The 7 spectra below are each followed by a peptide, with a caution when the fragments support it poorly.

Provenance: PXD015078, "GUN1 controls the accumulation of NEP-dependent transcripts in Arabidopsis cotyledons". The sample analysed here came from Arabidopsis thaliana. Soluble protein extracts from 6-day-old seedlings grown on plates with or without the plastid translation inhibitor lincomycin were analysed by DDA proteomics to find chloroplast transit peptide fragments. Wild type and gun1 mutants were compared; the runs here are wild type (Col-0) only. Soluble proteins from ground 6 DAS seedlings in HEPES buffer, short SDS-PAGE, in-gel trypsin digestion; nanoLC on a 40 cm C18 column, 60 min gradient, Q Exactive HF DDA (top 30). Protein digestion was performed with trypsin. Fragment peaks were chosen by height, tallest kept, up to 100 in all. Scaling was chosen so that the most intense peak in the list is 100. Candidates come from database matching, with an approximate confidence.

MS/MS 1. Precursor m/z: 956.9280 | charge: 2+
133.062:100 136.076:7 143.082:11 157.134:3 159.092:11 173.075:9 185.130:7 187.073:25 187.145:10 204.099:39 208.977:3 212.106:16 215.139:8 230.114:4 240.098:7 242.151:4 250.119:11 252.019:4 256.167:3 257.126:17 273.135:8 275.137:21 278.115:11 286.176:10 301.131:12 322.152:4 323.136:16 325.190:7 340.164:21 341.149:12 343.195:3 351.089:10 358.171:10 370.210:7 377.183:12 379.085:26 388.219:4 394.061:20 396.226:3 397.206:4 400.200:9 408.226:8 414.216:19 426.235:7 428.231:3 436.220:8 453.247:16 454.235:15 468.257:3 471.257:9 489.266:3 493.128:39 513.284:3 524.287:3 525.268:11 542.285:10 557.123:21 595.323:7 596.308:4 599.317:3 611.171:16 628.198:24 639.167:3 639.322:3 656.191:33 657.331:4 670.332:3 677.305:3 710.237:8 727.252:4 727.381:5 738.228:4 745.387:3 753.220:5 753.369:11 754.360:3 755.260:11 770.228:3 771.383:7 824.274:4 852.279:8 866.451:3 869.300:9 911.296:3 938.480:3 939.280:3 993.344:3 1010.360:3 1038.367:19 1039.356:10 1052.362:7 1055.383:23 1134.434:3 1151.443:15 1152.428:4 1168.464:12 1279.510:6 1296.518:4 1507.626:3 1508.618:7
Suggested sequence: no confident match

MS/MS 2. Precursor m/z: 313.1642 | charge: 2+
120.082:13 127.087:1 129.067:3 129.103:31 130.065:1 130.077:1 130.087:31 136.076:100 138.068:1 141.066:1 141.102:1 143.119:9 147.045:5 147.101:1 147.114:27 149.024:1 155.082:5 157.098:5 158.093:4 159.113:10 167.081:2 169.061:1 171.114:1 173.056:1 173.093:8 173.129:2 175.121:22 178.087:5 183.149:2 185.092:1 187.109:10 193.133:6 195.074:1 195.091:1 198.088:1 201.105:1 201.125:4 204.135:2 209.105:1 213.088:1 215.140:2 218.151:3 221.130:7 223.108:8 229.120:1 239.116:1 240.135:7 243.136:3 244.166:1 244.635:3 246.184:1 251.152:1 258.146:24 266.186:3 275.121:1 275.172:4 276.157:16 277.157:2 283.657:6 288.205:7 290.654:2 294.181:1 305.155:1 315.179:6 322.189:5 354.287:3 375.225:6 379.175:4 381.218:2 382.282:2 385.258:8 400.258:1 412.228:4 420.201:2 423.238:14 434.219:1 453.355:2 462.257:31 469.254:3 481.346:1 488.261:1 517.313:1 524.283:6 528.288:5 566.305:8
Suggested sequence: unidentified

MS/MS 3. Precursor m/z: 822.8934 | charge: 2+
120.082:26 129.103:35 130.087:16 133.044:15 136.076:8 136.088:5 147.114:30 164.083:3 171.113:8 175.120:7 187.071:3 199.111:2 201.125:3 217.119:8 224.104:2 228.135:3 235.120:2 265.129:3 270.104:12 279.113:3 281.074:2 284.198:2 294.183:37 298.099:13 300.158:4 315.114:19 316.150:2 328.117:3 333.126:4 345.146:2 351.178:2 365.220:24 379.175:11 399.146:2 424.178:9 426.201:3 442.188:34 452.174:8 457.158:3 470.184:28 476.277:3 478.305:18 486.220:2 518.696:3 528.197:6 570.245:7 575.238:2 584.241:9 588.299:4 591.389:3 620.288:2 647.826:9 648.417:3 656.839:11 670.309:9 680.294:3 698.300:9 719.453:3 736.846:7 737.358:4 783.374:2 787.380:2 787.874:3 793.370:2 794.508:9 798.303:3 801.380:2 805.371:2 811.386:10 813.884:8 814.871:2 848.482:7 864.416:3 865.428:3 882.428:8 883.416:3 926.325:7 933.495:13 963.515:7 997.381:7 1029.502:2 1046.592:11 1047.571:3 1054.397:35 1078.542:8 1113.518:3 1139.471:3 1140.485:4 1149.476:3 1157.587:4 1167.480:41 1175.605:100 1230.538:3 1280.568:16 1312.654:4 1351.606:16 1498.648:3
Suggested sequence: not identified

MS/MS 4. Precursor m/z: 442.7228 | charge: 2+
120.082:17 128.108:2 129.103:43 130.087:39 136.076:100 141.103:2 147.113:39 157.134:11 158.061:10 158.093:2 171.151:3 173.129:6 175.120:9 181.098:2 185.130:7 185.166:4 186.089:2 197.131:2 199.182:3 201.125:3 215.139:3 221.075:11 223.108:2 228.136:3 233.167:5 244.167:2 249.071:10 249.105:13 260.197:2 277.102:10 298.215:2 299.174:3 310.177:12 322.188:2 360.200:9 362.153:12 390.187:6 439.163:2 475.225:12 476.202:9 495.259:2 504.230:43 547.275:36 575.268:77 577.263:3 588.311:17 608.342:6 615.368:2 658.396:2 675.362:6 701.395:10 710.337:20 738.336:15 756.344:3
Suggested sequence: no peptide assigned

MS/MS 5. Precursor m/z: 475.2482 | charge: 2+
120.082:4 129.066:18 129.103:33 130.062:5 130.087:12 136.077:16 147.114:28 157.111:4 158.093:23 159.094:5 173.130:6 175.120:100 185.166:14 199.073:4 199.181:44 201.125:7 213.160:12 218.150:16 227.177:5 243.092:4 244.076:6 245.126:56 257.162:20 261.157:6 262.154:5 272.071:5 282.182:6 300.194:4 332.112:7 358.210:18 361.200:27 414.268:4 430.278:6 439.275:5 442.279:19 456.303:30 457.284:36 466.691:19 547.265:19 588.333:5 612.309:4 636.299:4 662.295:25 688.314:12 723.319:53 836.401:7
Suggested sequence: no reliable match

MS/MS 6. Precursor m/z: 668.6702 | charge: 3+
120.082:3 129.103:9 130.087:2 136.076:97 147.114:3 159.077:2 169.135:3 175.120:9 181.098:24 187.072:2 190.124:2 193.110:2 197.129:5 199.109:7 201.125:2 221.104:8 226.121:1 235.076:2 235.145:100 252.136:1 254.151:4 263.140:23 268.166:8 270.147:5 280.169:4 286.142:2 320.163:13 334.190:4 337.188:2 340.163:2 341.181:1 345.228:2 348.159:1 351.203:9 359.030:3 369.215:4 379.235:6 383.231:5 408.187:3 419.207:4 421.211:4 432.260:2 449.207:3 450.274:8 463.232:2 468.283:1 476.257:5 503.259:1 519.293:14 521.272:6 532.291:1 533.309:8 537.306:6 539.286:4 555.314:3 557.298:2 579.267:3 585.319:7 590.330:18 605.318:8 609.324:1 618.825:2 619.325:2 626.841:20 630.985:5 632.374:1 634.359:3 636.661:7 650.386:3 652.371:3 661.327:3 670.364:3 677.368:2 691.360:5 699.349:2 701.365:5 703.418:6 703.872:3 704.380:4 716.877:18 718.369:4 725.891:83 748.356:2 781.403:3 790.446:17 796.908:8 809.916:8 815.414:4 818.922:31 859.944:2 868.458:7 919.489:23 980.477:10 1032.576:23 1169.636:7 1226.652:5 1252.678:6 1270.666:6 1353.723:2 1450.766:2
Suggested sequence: no confident match

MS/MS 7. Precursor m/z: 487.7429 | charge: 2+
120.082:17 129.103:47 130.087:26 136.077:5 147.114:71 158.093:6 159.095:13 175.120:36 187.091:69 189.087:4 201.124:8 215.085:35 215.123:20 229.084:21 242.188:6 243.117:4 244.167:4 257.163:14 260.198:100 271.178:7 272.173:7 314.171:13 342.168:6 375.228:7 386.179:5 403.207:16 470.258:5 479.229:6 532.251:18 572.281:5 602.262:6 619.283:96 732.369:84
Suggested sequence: KQDAHTM[Oxidation]K, probability 45%; or QNSC[Carbamidomethyl]IQPK, probability 10%
More than one peptide fits the precursor and some of the fragments.
Fragment matches for the leading candidate: y1-H2O = 129.103 | y1-NH3 = 130.087 | y1 = 147.114 | b2 = 257.163 | parent-NH3++ = 479.229 | y4 = 532.251